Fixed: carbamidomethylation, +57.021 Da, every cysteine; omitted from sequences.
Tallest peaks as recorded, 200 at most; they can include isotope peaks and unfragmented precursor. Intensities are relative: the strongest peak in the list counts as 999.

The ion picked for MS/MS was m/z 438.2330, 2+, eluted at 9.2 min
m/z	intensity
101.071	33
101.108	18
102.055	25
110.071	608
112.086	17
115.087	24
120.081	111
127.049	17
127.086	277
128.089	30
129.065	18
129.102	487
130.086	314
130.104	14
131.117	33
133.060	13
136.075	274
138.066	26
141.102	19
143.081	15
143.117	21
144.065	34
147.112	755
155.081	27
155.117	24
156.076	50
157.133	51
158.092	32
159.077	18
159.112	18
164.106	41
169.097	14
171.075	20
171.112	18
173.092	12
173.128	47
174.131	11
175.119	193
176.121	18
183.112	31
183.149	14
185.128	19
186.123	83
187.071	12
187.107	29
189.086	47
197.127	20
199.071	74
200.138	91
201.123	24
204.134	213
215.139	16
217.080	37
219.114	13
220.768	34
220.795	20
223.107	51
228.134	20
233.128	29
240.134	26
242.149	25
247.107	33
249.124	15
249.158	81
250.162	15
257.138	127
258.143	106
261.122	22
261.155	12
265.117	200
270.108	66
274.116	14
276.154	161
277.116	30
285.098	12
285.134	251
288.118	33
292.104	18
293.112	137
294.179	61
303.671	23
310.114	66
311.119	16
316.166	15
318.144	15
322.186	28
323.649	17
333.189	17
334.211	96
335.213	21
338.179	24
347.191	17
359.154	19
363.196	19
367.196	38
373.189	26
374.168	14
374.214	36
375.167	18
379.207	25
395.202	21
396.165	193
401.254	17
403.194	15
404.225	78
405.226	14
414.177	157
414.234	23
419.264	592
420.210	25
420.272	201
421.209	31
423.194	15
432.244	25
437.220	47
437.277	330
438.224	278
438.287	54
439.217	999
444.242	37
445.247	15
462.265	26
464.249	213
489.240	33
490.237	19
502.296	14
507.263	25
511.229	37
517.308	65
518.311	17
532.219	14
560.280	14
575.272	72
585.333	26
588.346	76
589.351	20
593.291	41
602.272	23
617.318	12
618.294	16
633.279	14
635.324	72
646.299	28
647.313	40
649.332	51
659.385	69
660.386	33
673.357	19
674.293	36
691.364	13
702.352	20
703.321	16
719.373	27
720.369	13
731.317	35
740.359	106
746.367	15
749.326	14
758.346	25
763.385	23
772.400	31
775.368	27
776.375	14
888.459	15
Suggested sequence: DTAAIASAR [0.90]
Modifications: none; Formula: C35H62N12O14; Calculated monoisotopic mass: 874.4508 Da; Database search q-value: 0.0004; Stretches of unproven order: D1-T2, S7-A8
Peaks accounted for:
112.09: imm R-NH3
158.09: y1-NH3
175.12: y1
176.12: y1 isotope
189.09: a2
199.07: b2-H2O
217.08: b2
270.11: b3-H2O
288.12: b3
316.17: y3-NH3
333.19: y3
359.15: b4
404.23: y4
405.23: y4 isotope
517.31: y5
518.31: y5 isotope
588.35: y6
589.35: y6 isotope
659.39: y7
660.39: y7 isotope
Probable co-eluting peptide: HFEPYGK (2+), giving y1 147.11, y2 204.13, b2 285.13, y3 367.20, b3 414.18, y4 464.25, b4 511.23, y5 593.29, b5 674.29, b6 731.32, y6 740.36

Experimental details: The sample was obtained from Arabidopsis thaliana. The proteins had been digested by trypsin. These are HCD spectra acquired on LTQ.